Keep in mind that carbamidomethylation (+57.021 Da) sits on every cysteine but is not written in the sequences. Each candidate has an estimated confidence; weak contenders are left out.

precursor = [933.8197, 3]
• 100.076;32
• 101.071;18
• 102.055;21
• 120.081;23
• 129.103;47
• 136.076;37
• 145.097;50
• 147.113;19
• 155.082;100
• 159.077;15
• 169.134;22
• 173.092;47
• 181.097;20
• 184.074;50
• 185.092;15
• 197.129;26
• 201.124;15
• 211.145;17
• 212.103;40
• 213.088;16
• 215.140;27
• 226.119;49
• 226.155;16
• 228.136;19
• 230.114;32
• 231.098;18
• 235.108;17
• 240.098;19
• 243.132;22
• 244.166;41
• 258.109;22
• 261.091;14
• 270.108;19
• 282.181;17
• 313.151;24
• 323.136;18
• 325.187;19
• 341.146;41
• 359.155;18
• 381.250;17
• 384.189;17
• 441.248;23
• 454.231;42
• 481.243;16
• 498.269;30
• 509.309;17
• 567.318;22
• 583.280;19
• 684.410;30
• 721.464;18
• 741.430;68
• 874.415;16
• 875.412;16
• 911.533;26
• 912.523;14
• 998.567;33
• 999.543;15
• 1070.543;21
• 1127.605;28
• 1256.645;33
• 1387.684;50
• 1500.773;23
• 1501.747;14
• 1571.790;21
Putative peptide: ATAGTELEQTILAIMEESGLGPTNKPK
Estimated confidence: 0.90
Mods: none
Elemental formula: C120H203N31O43S
Explained intensity: 56%
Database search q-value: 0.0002
Protein match: Small nucleolar ribonucleoprotein complex subunit Utp14 (NCU07058, Q7S5V9)
Species: Neurospora crassa
Observed mass: 2798.437 Da
Identified fragments:
m/z 101.071: immonium Q
m/z 102.055: immonium E
m/z 129.103: y1-H2O
m/z 145.097: a2
m/z 147.113: y1
m/z 155.082: b2-H2O
m/z 173.092: b2
m/z 212.103: int. TAG-H2O
m/z 226.119: b3-H2O
m/z 226.155: y2-H2O
m/z 228.136: int. GLG
m/z 230.114: int. TAG
m/z 244.166: y2
m/z 313.151: int. PTN
m/z 325.187: int. GLGP
m/z 341.146: int. EQT-H2O
m/z 359.155: int. EQT
m/z 384.189: b5-H2O
m/z 441.248: int. PTNK
m/z 684.410: y6
m/z 741.430: y7
m/z 911.533: y9
m/z 998.567: y10
m/z 1127.605: y11
m/z 1256.645: y12
m/z 1387.684: y13
m/z 1500.773: y14
m/z 1571.790: y15

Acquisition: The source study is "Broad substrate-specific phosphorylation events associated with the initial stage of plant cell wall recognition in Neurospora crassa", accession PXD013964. Species sampled: Neurospora crassa. Recorded for this sample: strain: FGSC 2489; genotype: wild type; medium: Vogel's salts, pre-grown on 2% sucrose; treatment: D-galacturonic acid + L-rhamnose; dose: 1 mM each; time: 2 minute. Proteolysis was carried out with trypsin. Recorded on Q Exactive.